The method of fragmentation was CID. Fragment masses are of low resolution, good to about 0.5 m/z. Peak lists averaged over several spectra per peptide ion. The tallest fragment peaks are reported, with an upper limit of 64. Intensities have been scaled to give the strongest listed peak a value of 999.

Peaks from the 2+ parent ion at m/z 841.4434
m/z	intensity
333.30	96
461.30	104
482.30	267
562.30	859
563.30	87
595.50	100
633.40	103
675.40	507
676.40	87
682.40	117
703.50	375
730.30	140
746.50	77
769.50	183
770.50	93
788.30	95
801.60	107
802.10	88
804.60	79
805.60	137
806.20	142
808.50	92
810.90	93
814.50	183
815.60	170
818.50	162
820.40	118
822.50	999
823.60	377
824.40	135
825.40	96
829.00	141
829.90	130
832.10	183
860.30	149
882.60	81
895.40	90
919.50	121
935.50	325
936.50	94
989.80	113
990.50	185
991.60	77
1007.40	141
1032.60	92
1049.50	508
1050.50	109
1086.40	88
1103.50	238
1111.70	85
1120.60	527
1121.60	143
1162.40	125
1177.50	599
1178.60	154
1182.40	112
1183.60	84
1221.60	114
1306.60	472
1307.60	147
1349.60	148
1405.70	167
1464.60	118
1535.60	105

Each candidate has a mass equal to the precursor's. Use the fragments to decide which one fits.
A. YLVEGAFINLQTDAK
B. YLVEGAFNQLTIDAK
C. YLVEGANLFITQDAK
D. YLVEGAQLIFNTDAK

Best fit: C

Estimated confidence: 99%
Fragment annotation: y3 = 333.30 | y4 = 461.30 | y5 or b5 = 562.30 | b6 = 633.40 | y6 = 675.40 | y6 isotope = 676.40 | y13 2+ = 703.50 | b7-NH3 = 730.30 | y7-H2O = 804.60 | y7 = 822.50 | y7 isotope = 823.60 | b8 = 860.30 | y8 = 935.50 | y8 isotope = 936.50 | b9-NH3 = 990.50 | b9-NH3 isotope = 991.60 | b9 = 1007.40 | y9 = 1049.50 | y9 isotope = 1050.50 | b10-NH3 or y10-NH3 = 1103.50 | y10 = 1120.60 | y10 isotope = 1121.60 | y11 = 1177.50 | y11 isotope = 1178.60 | b11 = 1221.60 | y12 = 1306.60 | y12 isotope = 1307.60 | b12 = 1349.60 | y13 = 1405.70 | b13 = 1464.60